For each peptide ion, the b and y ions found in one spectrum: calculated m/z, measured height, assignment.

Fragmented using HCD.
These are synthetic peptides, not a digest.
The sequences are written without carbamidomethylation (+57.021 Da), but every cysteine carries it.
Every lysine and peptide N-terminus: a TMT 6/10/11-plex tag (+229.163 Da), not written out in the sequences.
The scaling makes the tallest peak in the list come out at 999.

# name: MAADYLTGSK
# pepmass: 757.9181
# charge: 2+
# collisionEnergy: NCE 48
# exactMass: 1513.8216
mass 361.211 height 679 annotation b_1+
mass 376.276 height 180 annotation y_1+
mass 432.248 height 390 annotation b_2+
mass 463.308 height 90 annotation y_2+
mass 503.285 height 150 annotation b_3+
mass 520.329 height 180 annotation y_3+
mass 618.312 height 999 annotation b_4+
mass 621.377 height 150 annotation y_4+
mass 734.461 height 50 annotation y_5+
mass 781.375 height 150 annotation b_5+
mass 894.459 height 40 annotation b_6+
mass 897.524 height 30 annotation y_6+
END

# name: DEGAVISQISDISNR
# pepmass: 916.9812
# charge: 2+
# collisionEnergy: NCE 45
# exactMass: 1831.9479
mass 175.119 height 430 annotation y_1+
mass 289.162 height 80 annotation y_2+
mass 345.197 height 519 annotation b_1+
mass 376.194 height 120 annotation y_3+
mass 474.240 height 270 annotation b_2+
mass 489.278 height 619 annotation y_4+
mass 531.261 height 500 annotation b_3+
mass 602.298 height 999 annotation b_4+
mass 604.305 height 50 annotation y_5+
mass 691.337 height 50 annotation y_6+
mass 701.367 height 729 annotation b_5+
mass 804.421 height 20 annotation y_7+
mass 814.451 height 190 annotation b_6+
mass 901.483 height 80 annotation b_7+
mass 932.480 height 10 annotation y_8+
mass 1019.512 height 40 annotation y_9+
mass 1029.541 height 40 annotation b_8+
mass 1132.596 height 20 annotation y_10+
mass 1359.723 height 20 annotation y_13+
mass 1488.765 height 10 annotation y_14+
END

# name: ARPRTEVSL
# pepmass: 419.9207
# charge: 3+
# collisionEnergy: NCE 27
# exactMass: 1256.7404
mass 132.102 height 980 annotation y_1+
mass 219.134 height 999 annotation y_2+
mass 229.158 height 529 annotation b_2++
mass 301.207 height 20 annotation b_1+
mass 355.735 height 118 annotation b_4++
mass 406.259 height 78 annotation b_5++
mass 470.780 height 862 annotation b_6++
mass 520.314 height 490 annotation b_7++
mass 563.830 height 627 annotation b_8++
mass 801.446 height 137 annotation y_7+
END

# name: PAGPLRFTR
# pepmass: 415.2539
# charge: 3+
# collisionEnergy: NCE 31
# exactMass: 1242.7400
mass 175.119 height 260 annotation y_1+
mass 212.121 height 10 annotation y_3++
mass 276.167 height 80 annotation y_2+
mass 290.172 height 20 annotation y_4++
mass 327.223 height 10 annotation b_1+
mass 346.714 height 10 annotation y_5++
mass 395.240 height 50 annotation y_6++
mass 398.260 height 160 annotation b_2+
mass 411.263 height 140 annotation b_6++
mass 423.235 height 280 annotation y_3+
mass 423.751 height 60 annotation y_7++
mass 455.282 height 999 annotation b_3+
mass 459.269 height 70 annotation y_8++
mass 484.798 height 30 annotation b_7++
mass 535.321 height 220 annotation b_8++
mass 665.418 height 70 annotation b_5+
mass 789.473 height 10 annotation y_6+
mass 846.494 height 20 annotation y_7+
mass 917.532 height 10 annotation y_8+
END

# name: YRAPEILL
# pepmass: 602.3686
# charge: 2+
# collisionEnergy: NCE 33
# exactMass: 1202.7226
mass 132.102 height 50 annotation y_1+
mass 245.186 height 200 annotation y_2+
mass 393.234 height 10 annotation b_1+
mass 423.737 height 549 annotation b_5++
mass 480.279 height 500 annotation b_6++
mass 536.821 height 999 annotation b_7++
mass 549.335 height 30 annotation b_2+
mass 584.365 height 30 annotation y_5+
mass 620.372 height 30 annotation b_3+
mass 655.403 height 10 annotation y_6+
mass 811.504 height 20 annotation y_7+
mass 846.467 height 140 annotation b_5+
mass 959.551 height 180 annotation b_6+
mass 1072.635 height 40 annotation b_7+
END

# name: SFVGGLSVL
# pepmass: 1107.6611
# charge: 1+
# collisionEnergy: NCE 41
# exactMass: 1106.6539
mass 317.202 height 969 annotation b_1+
mass 464.271 height 999 annotation b_2+
mass 563.339 height 330 annotation b_3+
mass 620.361 height 430 annotation b_4+
mass 677.382 height 599 annotation b_5+
mass 790.466 height 190 annotation b_6+
mass 877.498 height 100 annotation b_7+
END

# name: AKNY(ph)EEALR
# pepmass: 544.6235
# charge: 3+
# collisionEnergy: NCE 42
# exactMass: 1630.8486
mass 175.119 height 999 annotation y_1+
mass 288.203 height 120 annotation y_2+
mass 301.207 height 240 annotation b_1+
mass 329.736 height 90 annotation b_2++
mass 359.240 height 250 annotation y_3+
mass 386.758 height 140 annotation b_3++
mass 488.283 height 170 annotation y_4+
mass 508.273 height 110 annotation b_4++
mass 572.794 height 280 annotation b_5++
mass 617.325 height 40 annotation y_5+
mass 637.315 height 559 annotation b_6++
mass 666.332 height 30 annotation y_8++
mass 672.834 height 260 annotation b_7++
mass 729.376 height 180 annotation b_8++
mass 860.355 height 30 annotation y_6+
mass 974.398 height 70 annotation y_7+
END

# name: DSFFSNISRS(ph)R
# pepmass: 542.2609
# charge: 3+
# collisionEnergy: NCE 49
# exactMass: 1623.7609
mass 175.119 height 250 annotation y_1+
mass 345.197 height 470 annotation b_1+
mass 432.229 height 999 annotation b_2+
mass 579.298 height 679 annotation b_3+
mass 726.366 height 140 annotation b_4+
mass 813.398 height 50 annotation b_5+
mass 927.441 height 20 annotation b_6+
END

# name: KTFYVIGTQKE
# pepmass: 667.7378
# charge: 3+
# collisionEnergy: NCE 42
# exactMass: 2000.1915
mass 148.060 height 30 annotation y_1+
mass 294.218 height 90 annotation b_1++
mass 344.742 height 280 annotation b_2++
mass 418.276 height 999 annotation b_3++
mass 499.807 height 999 annotation b_4++
mass 505.318 height 340 annotation y_2+
mass 549.342 height 370 annotation b_5++
mass 587.428 height 170 annotation b_1+
mass 605.884 height 60 annotation b_6++
mass 633.377 height 130 annotation y_3+
mass 634.394 height 80 annotation b_7++
mass 684.918 height 20 annotation b_8++
mass 688.476 height 90 annotation b_2+
mass 734.425 height 100 annotation y_4+
mass 791.446 height 420 annotation y_5+
mass 835.544 height 150 annotation b_3+
mass 904.530 height 200 annotation y_6+
mass 998.608 height 190 annotation b_4+
mass 1003.599 height 60 annotation y_7+
mass 1097.676 height 120 annotation b_5+
mass 1166.662 height 20 annotation y_8+
mass 1210.760 height 20 annotation b_6+
mass 1267.781 height 20 annotation b_7+
mass 1313.730 height 10 annotation y_9+
mass 1414.778 height 10 annotation y_10+
END

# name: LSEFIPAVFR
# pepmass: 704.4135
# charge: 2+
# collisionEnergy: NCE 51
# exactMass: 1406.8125
mass 175.119 height 529 annotation y_1+
mass 322.187 height 90 annotation y_2+
mass 343.254 height 300 annotation b_1+
mass 421.256 height 30 annotation y_3+
mass 430.286 height 300 annotation b_2+
mass 492.293 height 20 annotation y_4+
mass 559.329 height 999 annotation b_3+
mass 589.346 height 130 annotation y_5+
mass 702.430 height 20 annotation y_6+
mass 706.397 height 529 annotation b_4+
mass 819.481 height 110 annotation b_5+
mass 849.498 height 20 annotation y_7+
mass 916.534 height 10 annotation b_6+
mass 1065.573 height 10 annotation y_9+
END

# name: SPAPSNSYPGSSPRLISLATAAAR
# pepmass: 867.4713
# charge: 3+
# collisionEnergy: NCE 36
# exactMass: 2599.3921
mass 175.119 height 264 annotation y_1+
mass 246.156 height 11 annotation y_2+
mass 317.202 height 551 annotation b_1+
mass 388.230 height 23 annotation y_4+
mass 485.292 height 299 annotation b_3+
mass 489.278 height 11 annotation y_5+
mass 560.315 height 46 annotation y_6+
mass 620.380 height 69 annotation y_12++
mass 663.896 height 23 annotation y_13++
mass 669.377 height 46 annotation b_5+
mass 673.399 height 34 annotation y_7+
mass 707.412 height 23 annotation y_14++
mass 735.923 height 11 annotation y_15++
mass 760.431 height 103 annotation y_8+
mass 783.420 height 69 annotation b_6+
mass 784.449 height 264 annotation y_16++
mass 807.907 height 34 annotation b_14++
mass 865.981 height 57 annotation y_17++
mass 870.452 height 161 annotation b_7+
mass 873.515 height 69 annotation y_9+
mass 909.497 height 69 annotation y_18++
mass 920.991 height 11 annotation b_16++
mass 964.507 height 34 annotation b_17++
mass 966.518 height 57 annotation y_19++
mass 986.599 height 92 annotation y_10+
mass 1010.035 height 92 annotation y_20++
mass 1021.049 height 46 annotation b_18++
mass 1033.515 height 184 annotation b_8+
mass 1056.568 height 57 annotation b_19++
mass 1058.561 height 413 annotation y_21++
mass 1094.079 height 92 annotation y_22++
mass 1107.092 height 57 annotation b_20++
mass 1142.610 height 999 annotation b_21++
mass 1178.129 height 103 annotation b_22++
mass 1187.589 height 23 annotation b_10+
mass 1213.647 height 149 annotation b_23++
mass 1361.653 height 34 annotation b_12+
END

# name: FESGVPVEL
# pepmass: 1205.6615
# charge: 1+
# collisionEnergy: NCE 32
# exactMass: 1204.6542
mass 261.145 height 20 annotation y_2+
mass 377.239 height 110 annotation b_1+
mass 457.266 height 100 annotation y_4+
mass 506.281 height 190 annotation b_2+
mass 593.313 height 140 annotation b_3+
mass 650.335 height 849 annotation b_4+
mass 749.403 height 999 annotation b_5+
mass 846.456 height 40 annotation b_6+
mass 945.524 height 80 annotation b_7+
mass 1074.567 height 70 annotation b_8+
END

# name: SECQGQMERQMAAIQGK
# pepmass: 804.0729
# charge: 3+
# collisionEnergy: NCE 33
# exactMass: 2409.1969
mass 317.202 height 260 annotation b_1+
mass 376.276 height 999 annotation y_1+
mass 433.297 height 609 annotation y_2+
mass 446.245 height 290 annotation b_2+
mass 561.356 height 529 annotation y_3+
mass 606.275 height 190 annotation b_3+
mass 616.361 height 160 annotation y_9++
mass 668.303 height 110 annotation b_9++
mass 674.440 height 250 annotation y_4+
mass 734.334 height 220 annotation b_4+
mass 745.477 height 180 annotation y_5+
mass 791.356 height 250 annotation b_5+
mass 816.514 height 230 annotation y_6+
mass 833.371 height 220 annotation b_12++
mass 868.889 height 110 annotation b_13++
mass 919.414 height 440 annotation b_6+
mass 947.555 height 180 annotation y_7+
mass 982.987 height 100 annotation y_15++
mass 1050.455 height 180 annotation b_7+
mass 1075.613 height 150 annotation y_8+
mass 1179.497 height 110 annotation b_8+
END

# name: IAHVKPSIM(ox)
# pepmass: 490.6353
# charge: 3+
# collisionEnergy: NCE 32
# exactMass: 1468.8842
mass 166.053 height 130 annotation y_1+
mass 276.179 height 130 annotation b_3++
mass 279.137 height 70 annotation y_2+
mass 325.713 height 30 annotation b_4++
mass 343.254 height 50 annotation b_1+
mass 366.169 height 20 annotation y_3+
mass 414.291 height 120 annotation b_2+
mass 463.222 height 190 annotation y_4+
mass 504.342 height 999 annotation b_5++
mass 551.350 height 180 annotation b_3+
mass 552.868 height 20 annotation b_6++
mass 596.384 height 100 annotation b_7++
mass 650.419 height 50 annotation b_4+
mass 652.926 height 50 annotation b_8++
mass 820.480 height 40 annotation y_5+
END